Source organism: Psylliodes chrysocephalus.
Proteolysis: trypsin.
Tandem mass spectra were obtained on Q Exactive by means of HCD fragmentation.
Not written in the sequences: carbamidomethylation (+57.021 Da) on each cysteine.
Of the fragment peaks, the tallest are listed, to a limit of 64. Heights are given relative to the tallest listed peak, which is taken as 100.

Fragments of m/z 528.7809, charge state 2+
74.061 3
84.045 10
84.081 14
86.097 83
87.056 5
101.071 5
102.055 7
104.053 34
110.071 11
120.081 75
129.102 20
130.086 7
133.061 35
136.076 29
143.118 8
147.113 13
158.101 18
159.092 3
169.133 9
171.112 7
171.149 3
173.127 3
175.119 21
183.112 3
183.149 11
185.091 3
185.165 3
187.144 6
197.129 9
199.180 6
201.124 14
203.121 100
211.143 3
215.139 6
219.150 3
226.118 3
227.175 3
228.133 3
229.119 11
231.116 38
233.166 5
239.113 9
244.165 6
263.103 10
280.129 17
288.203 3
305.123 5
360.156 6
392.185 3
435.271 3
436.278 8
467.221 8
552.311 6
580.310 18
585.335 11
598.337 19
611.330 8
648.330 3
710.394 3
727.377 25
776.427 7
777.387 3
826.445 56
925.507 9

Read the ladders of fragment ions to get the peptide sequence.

The precursor, m/z 528.7809 with charge state 2+, has neutral mass 1055.547 Da.

y ions in order from the C-terminus, measured from water plus a proton (19.018):
y1 175.119: +156.101 = R
y2 288.203: +113.084 = L/I
y3 435.271: +147.068 = F
y4 598.337: +163.066 = Y
y5 727.377: +129.040 = E
y6 826.445: +99.068 = V
y7 925.507: +99.062 = V
Remaining mass between the last y ion and MH+: 131.05 = M

The peptide that matches is MVVEYFLR, with a calculated mass of 1055.547 Da. Telling L from I takes more than these masses.

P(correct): 99%
Fragment annotation: 175.119 (y1), 288.203 (y2), 435.271 (y3), 598.337 (y4), 727.377 (y5), 826.445 (y6), 925.507 (y7), 231.116 (b2), 203.121 (a2), 201.124 (int(VE-CO)), 229.119 (int(VE)), 84.045 (imm E-H2O), 86.097 (imm L/I), 102.055 (imm E), 104.053 (imm M), 120.081 (imm F), 136.076 (imm Y)